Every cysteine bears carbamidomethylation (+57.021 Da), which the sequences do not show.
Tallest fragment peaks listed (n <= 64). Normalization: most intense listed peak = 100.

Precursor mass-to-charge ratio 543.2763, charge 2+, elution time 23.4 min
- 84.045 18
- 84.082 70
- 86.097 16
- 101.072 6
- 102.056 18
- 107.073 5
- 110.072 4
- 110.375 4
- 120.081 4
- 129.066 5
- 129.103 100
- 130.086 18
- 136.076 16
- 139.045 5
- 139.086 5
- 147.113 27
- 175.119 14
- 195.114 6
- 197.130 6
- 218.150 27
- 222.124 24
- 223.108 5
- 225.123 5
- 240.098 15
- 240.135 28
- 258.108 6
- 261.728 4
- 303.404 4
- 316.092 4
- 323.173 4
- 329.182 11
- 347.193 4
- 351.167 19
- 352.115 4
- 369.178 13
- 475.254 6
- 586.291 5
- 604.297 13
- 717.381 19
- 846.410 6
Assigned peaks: 84.045 -> a1, 84.082 -> imm. K-NH3, 86.097 -> imm. L/I, 101.072 -> imm. Q, 102.056 -> imm. E, 129.103 -> y1-H2O, 130.086 -> y1-NH3, 147.113 -> y1, 218.150 -> y2, 222.124 -> b2-H2O, 223.108 -> b2-NH3, 240.098 -> int EQ-H2O, 240.135 -> b2, 258.108 -> int EQ, 329.182 -> y3-H2O, 347.193 -> y3, 351.167 -> b3-H2O, 369.178 -> b3, 475.254 -> y4, 586.291 -> y5-H2O, 604.297 -> y5, 717.381 -> y6
Putative peptide: [Gln->pyro-Glu]-QKELEQEAK
Confidence in the match: almost certain, 99%
Modifications: cyclisation to pyroglutamate on the N-terminus
Formula: C46H76N12O18
Monoisotopic mass: 1084.5401 Da
Matched intensity: 81%
Cleavages seen: 7 of 8
From protein: Microfibrillar-associated protein 1 (MFAP1, P55081)
Residues: 222-230
Protein's organism: Homo sapiens

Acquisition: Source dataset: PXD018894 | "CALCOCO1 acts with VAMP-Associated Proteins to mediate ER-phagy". The specimen is from Homo sapiens. Conditions of this sample: strain: Flp-In T-REx HEK293; material: cell lysate; genotype: stable expression of EGFP-CALCOCO1; treatment: bait: EGFP-CALCOCO1; extract: GFP immunoprecipitate. Digestion enzyme: trypsin. Precursors were fragmented using HCD; instrument: Q Exactive.